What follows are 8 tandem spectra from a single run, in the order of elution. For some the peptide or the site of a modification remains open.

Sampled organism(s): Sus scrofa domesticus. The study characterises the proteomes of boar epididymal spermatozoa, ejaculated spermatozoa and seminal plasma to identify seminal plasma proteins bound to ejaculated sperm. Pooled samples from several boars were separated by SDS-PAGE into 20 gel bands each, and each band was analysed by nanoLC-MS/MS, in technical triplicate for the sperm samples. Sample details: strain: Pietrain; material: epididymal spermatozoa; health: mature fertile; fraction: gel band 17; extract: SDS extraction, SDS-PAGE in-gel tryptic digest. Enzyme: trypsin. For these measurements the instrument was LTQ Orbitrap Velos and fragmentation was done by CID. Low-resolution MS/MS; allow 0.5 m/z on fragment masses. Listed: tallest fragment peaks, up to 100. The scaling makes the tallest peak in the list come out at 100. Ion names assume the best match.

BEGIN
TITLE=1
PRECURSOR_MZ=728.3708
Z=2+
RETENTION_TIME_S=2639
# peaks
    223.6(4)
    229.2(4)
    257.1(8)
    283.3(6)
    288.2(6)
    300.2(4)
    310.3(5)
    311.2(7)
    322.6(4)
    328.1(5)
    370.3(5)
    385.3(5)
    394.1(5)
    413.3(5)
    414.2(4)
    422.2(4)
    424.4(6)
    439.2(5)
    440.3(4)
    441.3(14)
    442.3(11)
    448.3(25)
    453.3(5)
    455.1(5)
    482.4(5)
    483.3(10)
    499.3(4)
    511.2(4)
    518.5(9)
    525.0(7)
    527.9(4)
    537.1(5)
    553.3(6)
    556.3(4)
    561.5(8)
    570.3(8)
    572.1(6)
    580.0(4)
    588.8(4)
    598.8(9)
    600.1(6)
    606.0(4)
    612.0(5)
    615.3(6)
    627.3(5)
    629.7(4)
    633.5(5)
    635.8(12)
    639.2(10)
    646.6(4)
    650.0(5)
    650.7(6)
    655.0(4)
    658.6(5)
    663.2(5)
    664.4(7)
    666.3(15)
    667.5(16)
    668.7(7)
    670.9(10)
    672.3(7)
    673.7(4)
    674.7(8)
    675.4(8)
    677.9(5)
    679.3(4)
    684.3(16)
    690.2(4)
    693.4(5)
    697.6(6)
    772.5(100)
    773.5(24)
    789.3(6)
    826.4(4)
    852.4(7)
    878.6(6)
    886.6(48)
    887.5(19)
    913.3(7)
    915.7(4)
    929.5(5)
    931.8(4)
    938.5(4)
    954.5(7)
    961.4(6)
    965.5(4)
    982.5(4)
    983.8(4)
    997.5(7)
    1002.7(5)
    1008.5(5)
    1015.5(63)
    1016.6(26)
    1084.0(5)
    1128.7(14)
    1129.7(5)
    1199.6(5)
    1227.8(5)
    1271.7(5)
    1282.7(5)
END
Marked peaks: a3 = 229.2, b3 = 257.1, y2 = 288.2, a4 = 300.2, b4-NH3 = 311.2, a5 = 413.3, b5-NH3 = 424.4, b5 = 441.3, y3 = 448.3, b6-NH3 = 553.3, y4 = 561.5, b6 = 570.3, y11++ = 635.8, b7-H2O = 666.3, b7-NH3 = 667.5, y5 = 675.4, b7 = 684.3, y6 = 772.5, y6 M+1 = 773.5, y7 = 886.6, y7 M+1 = 887.5, y8-H2O = 997.5, b10 = 1008.5, y8 = 1015.5, y8 M+1 = 1016.6, y9 = 1128.7, y9 M+1 = 1129.7
Top candidate: GQAAIENPNLC(+57.02)LR, very high, 99%
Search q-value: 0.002

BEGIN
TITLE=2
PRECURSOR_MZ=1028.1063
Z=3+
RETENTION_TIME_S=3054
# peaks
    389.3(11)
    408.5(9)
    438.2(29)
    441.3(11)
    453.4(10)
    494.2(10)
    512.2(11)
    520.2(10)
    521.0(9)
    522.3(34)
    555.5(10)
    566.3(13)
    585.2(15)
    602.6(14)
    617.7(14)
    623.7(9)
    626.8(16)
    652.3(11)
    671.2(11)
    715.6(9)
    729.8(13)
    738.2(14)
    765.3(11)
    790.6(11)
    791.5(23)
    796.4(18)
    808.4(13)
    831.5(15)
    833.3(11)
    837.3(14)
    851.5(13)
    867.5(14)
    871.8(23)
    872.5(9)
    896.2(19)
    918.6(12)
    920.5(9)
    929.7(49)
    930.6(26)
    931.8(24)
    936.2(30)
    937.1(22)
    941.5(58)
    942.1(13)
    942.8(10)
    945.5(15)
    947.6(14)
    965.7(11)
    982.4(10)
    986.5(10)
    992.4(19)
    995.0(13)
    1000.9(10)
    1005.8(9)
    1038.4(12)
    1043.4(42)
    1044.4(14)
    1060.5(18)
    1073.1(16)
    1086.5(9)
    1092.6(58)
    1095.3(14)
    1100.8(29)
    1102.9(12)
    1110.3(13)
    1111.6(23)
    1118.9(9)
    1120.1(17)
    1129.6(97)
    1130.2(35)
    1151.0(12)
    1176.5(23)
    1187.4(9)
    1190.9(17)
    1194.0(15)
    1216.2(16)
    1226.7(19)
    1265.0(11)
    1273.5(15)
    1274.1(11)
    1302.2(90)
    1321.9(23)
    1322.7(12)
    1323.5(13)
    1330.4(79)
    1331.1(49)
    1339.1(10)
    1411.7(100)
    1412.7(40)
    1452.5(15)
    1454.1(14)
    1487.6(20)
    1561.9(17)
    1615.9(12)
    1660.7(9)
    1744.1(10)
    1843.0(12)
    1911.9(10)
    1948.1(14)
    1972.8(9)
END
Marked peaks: b5-H2O or y8++ = 520.2, y4 = 522.3, y10++ = 626.8, b15++ = 851.5, y14++ = 872.5, y15++ = 929.7, y24+++ = 941.5, y16++ = 986.5, y8 = 1038.4, y17++ = 1043.4, y18++ = 1100.8, b19++ = 1102.9, b10 = 1111.6, y21++ = 1273.5, y23++ = 1330.4, y24++ = 1411.7
Top candidate: FIYGGC(+57.02)QGNNNNFQSEN(+0.98)VC(+57.02)KDIC(+57.02)SQK, very low, 35%; FIYGGC(+57.02)QGNNNN(+0.98)FQSENVC(+57.02)KDIC(+57.02)SQK, very low, 25%; FIYGGC(+57.02)QGNNN(+0.98)NFQSENVC(+57.02)KDIC(+57.02)SQK, very low, 15%; FIYGGC(+57.02)QGNNNNFQ(+0.98)SENVC(+57.02)KDIC(+57.02)SQK, very low, 5%
The doubt is over which residue is modified.

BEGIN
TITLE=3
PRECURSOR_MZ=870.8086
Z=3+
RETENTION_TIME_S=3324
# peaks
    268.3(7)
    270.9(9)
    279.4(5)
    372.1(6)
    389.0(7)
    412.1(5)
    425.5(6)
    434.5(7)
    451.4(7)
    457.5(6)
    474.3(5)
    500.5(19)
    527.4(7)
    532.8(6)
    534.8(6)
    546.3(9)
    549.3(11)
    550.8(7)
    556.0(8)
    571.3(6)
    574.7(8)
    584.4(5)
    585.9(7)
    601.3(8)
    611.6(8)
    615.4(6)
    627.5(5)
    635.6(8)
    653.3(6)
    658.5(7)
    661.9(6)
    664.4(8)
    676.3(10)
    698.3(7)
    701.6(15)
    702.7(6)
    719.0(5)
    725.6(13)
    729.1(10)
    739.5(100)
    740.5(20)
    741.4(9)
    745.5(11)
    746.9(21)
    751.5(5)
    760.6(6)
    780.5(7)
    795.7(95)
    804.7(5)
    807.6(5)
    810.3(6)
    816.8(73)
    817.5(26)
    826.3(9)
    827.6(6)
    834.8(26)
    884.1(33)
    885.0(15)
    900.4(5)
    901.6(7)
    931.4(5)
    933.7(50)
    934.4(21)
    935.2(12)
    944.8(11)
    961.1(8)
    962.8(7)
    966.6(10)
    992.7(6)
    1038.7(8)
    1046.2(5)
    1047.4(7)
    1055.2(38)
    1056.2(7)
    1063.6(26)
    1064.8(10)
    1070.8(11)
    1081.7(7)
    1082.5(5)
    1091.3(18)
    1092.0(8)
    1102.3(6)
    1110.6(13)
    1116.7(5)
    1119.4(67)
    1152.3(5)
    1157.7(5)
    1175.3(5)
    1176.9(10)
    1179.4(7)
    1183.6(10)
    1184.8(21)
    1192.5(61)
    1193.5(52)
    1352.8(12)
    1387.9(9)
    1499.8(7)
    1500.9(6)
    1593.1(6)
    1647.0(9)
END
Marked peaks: y7++ = 434.5, y4-H2O = 527.4, b13-H2O++ = 701.6, y13++ = 725.6, y6 = 739.5, y6 M+1 = 740.5, b7 = 745.5, y20+++ = 746.9, y21+++ = 795.7, y14++ = 834.8, y15++ = 884.1, y16++ = 933.7, y8 = 966.6, y18++ = 1055.2, y9 = 1063.6, y9 M+1 = 1064.8, y20++ = 1119.4, y21++ = 1192.5
Top candidate: LIFGANEVVW(+31.99)GSNKPVKPPLQER, high, 85%
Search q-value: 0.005

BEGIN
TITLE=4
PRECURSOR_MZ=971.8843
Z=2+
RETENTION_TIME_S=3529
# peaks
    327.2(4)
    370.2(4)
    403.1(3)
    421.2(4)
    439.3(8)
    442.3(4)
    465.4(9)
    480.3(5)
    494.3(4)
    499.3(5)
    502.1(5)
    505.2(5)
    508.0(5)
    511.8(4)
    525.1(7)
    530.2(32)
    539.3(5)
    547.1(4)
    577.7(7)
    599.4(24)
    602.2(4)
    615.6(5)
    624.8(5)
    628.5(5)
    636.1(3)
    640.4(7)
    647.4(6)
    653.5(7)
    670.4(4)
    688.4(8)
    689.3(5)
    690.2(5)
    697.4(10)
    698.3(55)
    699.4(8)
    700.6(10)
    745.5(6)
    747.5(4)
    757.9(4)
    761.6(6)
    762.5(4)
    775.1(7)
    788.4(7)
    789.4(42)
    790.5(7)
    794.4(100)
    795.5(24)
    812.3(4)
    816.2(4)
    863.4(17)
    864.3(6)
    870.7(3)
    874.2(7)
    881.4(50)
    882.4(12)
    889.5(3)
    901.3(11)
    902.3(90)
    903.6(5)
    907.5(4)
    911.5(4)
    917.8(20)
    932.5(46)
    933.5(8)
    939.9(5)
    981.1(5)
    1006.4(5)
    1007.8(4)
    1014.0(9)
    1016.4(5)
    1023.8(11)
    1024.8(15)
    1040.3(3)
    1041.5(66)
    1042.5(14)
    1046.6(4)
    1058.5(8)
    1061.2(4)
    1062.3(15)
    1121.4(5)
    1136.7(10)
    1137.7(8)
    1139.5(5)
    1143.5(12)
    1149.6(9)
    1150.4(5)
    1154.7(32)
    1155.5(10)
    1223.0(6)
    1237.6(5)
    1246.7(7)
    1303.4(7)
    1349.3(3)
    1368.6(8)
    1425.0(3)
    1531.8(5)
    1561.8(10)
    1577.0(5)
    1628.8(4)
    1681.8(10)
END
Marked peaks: b3 = 370.2, a4 = 502.1, b4 = 530.2, y4 = 539.3, y5 = 640.4, b5 = 690.2, y6 = 697.4, y12-H2O++ = 698.3, b6 = 789.4, b6 M+1 = 790.5, y7 = 794.4, y7 M+1 = 795.5, y8-H2O = 863.4, y8-H2O M+1 = 864.3, y8 = 881.4, y8 M+1 = 882.4, b7 = 902.3, y9 = 1041.5, y9 M+1 = 1042.5, b8 = 1062.3, a9 = 1121.4, y10-H2O = 1136.7, y10-H2O M+1 = 1137.7, b9 = 1149.6, b9 M+1 = 1150.4, y10 = 1154.7, y10 M+1 = 1155.5, b11 = 1303.4, b14 = 1681.8
Top candidate: C(+39.99)PEC(+57.02)C(+57.02)VIC(+57.02)SPGTYNSR, moderate, 70%

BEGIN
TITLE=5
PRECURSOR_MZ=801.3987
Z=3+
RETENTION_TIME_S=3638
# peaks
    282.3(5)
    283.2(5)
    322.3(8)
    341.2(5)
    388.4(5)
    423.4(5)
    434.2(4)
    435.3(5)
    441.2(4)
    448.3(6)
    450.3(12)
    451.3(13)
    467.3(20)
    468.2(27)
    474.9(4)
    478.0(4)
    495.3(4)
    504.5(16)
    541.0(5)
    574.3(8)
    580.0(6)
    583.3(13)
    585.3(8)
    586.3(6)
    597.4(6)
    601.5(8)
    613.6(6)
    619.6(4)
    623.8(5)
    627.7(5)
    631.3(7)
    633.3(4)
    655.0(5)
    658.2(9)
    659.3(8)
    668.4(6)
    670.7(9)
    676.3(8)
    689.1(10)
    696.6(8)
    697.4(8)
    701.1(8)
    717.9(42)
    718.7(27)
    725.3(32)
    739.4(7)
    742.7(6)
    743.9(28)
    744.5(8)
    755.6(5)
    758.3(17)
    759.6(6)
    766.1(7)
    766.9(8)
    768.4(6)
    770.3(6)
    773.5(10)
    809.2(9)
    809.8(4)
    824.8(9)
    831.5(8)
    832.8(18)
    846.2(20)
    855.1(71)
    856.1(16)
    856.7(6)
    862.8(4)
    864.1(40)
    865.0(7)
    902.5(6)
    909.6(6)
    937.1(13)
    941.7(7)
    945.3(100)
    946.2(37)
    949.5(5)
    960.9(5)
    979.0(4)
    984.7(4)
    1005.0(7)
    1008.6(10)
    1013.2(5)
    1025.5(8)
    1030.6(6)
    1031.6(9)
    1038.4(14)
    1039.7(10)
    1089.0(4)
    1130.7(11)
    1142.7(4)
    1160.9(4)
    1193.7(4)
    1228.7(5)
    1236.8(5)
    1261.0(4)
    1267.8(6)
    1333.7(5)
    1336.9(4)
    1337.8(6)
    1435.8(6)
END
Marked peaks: y4-H2O = 450.3, y4-NH3 = 451.3, y4 = 468.2, b5-H2O = 495.3, b10-H2O++ = 574.3, y5 = 583.3, b6-H2O = 658.2, b6 = 676.3, b12++ = 697.4, y13++ = 717.9, y19+++ = 743.9, y7 = 809.2, y16++ = 945.3, y9 = 1008.6, y17++ = 1038.4, y11 = 1236.8, y12 = 1337.8
Top candidate: GDGPWYQYPTIDKALIDHSPK selected as M+1, high, 95%
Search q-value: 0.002

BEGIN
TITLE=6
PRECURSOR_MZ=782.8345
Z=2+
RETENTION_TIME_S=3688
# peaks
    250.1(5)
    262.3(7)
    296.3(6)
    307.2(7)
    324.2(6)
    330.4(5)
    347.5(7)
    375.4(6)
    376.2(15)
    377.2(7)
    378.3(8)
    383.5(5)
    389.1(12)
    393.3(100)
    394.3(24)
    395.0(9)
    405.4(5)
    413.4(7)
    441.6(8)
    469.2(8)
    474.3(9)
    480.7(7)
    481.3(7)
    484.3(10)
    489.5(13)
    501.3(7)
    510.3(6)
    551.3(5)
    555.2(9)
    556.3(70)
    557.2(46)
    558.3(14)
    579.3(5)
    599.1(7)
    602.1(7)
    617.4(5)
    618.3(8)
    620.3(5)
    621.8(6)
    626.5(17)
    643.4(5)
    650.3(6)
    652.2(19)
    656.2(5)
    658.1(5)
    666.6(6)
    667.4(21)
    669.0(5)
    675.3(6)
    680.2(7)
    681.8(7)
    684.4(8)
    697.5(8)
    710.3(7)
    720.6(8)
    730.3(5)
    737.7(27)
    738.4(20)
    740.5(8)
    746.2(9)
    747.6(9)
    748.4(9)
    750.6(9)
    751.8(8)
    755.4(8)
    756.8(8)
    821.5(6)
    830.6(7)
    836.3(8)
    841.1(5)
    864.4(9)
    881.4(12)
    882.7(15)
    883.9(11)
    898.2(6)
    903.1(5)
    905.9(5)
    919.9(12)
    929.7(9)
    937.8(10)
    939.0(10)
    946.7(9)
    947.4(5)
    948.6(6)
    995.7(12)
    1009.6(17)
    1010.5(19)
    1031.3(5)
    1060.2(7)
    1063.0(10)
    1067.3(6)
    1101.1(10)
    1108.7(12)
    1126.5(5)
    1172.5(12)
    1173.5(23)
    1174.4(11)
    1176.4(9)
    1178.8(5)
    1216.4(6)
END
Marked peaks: y2 = 296.3, y3-NH3 = 376.2, b3 = 389.1, y3 = 393.3, y3 M+1 = 394.3, y4 = 556.3, y5 = 684.4, b7 = 881.4, b8 = 1009.6, b9 = 1172.5, y9 = 1176.4
Top candidate: IC(+57.02)DTEYVQYPNY, very high, 99%
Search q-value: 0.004

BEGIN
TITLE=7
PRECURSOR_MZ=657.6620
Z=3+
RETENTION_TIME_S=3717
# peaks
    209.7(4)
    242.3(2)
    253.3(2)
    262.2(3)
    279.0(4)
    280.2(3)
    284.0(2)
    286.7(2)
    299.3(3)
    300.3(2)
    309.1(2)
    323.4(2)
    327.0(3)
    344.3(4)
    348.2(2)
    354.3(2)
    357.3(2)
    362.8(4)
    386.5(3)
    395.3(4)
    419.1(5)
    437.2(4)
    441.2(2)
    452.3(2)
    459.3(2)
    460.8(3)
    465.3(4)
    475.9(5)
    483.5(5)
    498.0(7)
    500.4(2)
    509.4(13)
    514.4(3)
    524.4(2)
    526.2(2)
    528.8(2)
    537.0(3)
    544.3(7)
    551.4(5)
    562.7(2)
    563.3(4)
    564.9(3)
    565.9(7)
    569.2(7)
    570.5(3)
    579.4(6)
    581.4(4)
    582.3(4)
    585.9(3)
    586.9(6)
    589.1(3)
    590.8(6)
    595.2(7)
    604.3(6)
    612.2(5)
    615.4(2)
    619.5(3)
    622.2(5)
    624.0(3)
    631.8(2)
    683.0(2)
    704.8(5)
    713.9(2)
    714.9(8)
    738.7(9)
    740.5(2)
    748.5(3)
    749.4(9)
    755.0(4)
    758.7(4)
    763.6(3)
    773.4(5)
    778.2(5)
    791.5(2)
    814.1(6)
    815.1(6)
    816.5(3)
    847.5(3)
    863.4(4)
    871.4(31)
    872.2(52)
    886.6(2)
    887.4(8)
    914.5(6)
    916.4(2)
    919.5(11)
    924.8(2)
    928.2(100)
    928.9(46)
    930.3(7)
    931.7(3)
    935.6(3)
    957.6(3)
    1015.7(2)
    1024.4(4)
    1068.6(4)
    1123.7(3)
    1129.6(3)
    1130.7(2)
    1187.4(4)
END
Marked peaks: y3 = 344.3, b15+++ = 509.4, y5 = 544.3, b5 = 551.4, y8 = 847.5, b17++ = 871.4, y18++ or b18++ = 928.2, b11 = 1123.7
Top candidate: DGKLHSGIDLSDTSVTDLP selected as M+1, very high, 98%
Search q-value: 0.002

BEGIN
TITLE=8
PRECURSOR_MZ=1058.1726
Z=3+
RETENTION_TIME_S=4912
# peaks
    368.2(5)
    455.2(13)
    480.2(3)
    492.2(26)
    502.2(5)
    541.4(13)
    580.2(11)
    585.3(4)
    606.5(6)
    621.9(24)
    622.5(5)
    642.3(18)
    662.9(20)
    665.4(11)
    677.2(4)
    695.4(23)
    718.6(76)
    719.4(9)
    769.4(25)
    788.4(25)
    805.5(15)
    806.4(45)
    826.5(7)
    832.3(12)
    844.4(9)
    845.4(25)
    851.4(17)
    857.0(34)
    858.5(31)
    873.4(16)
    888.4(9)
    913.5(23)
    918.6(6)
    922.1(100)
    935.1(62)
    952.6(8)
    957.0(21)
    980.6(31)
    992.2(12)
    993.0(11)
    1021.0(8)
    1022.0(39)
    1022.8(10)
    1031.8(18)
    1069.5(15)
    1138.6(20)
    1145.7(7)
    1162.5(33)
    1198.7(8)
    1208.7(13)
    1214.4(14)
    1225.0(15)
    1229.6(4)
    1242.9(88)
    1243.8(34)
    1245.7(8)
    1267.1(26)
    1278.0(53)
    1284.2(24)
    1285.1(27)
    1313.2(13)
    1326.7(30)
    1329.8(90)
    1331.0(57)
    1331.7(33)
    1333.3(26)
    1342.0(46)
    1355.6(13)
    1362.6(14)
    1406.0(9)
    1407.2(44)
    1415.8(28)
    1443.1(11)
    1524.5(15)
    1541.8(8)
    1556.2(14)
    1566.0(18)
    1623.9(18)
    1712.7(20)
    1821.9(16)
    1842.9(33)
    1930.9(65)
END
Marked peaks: b4 = 455.2, y4 = 492.2, y11++ = 621.9, b6-NH3 or y12++ = 665.4, y6 = 718.6, y7-NH3 = 788.4, y7 = 805.5, y8 = 918.6, b15++ = 922.1, y9 = 1031.8, b9 = 1069.5, y10 = 1145.7, b10 = 1198.7, y11 = 1242.9, y11 M+1 = 1243.8, y21++ = 1245.7, b22++ = 1284.2, y12 = 1329.8, y12 M+1 = 1331.0, b23-H2O++ = 1331.7, y13 = 1443.1, y14 = 1556.2, b15 = 1842.9
Top candidate: SHTENIC(+57.02)QVEC(+57.02)EELLSPNLLSIINC(+57.02)AK selected as M+1, high, 95%
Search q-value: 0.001